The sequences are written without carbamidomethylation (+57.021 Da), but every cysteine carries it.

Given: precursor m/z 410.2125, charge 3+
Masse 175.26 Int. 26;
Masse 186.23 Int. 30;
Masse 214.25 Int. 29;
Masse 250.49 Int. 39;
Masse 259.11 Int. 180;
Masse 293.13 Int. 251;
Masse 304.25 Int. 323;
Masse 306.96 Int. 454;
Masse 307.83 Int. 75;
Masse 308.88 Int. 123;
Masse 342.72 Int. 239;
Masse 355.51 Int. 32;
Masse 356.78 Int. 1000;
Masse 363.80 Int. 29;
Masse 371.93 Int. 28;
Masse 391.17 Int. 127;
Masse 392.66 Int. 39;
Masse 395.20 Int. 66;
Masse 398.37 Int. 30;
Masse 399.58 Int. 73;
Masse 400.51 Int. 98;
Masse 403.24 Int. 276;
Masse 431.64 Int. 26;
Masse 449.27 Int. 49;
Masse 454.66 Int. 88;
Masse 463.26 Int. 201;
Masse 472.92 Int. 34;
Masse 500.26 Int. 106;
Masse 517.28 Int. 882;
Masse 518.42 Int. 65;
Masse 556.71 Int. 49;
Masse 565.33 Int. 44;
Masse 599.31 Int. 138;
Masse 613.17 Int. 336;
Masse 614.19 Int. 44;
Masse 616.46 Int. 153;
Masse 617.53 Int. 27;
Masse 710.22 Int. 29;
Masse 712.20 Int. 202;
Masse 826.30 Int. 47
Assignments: y1+ +R = 175.26 | y2+ +E = 304.25 | y3+ +V = 403.24 | y4+ +N = 517.28 | y4++ = 259.11 | y5+ +V = 616.46 | y5++ = 308.88 | y7++ +PA = 392.66 | y8++ +C = 472.92 | b5+ = 613.17 | b5++ = 306.96 | b6+ +V = 712.20 | b6++ = 356.78 | b7+ +N = 826.30 | b8++ +V = 463.26 | y4-NH3+ = 500.26 | y5-NH3+ = 599.31 | b8-H2O++ or b8-NH3++ = 454.66 | y4+ 13C = 518.42 | b5+ 13C = 614.19 | y5+ 13C = 617.53
Peptide call: FHCPAVNVER - high
Mods: only the fixed ones
Chemical formula: C53H81N17O15S
Precursor error: +27.5 ppm
Share of listed intensity explained: 78%
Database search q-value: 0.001
Observed mass: 1227.616 Da
Residues the ladder does not order: F1-H2, P4-A5

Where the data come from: The sample was sourced from Oryza sativa. Sample conditions: material: undifferentiated cultured cells; extract: tryptic digest; fraction: SCX fraction 5. Digestion: trypsin. Instrument for these spectra: LTQ Orbitrap. Low-resolution MS/MS; allow 0.5 m/z on fragment masses.